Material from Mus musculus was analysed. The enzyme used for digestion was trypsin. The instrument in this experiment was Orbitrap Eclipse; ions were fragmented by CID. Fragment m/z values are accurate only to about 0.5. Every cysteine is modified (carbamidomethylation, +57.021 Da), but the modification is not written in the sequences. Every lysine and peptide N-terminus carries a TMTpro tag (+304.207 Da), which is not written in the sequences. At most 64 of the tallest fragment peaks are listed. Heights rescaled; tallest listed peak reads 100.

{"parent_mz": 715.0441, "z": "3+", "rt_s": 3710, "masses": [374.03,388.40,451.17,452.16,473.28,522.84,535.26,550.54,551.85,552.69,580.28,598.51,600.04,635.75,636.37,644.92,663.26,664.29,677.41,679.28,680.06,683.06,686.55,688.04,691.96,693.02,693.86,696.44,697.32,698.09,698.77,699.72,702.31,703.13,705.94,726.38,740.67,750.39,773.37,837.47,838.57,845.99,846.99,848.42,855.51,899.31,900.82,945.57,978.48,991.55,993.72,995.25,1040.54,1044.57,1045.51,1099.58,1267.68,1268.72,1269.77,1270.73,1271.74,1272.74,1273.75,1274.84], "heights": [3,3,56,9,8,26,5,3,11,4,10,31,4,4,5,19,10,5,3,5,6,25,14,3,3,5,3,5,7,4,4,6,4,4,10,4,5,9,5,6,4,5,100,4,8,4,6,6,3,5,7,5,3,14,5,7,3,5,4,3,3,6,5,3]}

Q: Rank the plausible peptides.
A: TEQGPQVDET(+27.99)QFK (90%)

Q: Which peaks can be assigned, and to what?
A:
y1 451.17
y2 598.51
y3 726.38
y4 855.51
y6 1099.58
y6²⁺ 550.54
y7²⁺ 600.04
b2 535.26
b3 663.26
b6 945.57
b6²⁺ 473.28
b7 1044.57
b7²⁺ 522.84
b9²⁺ 644.92
b12²⁺ 846.99
y4-H2O 837.47
b8²⁺ or y2-H2O 580.28
y1 M+1 452.16
b3 M+1 664.29
b7 M+1 1045.51

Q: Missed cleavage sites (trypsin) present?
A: The peptide contains none.

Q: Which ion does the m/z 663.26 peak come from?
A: The ion b3 gives the peak at m/z 663.26; it corresponds to the first 3 residues (TEQ), charge 1+.

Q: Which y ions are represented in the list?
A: y1, y2, y3, y4, y6 and y7.

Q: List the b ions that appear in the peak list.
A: b2, b3, b6, b7, b9 and b12.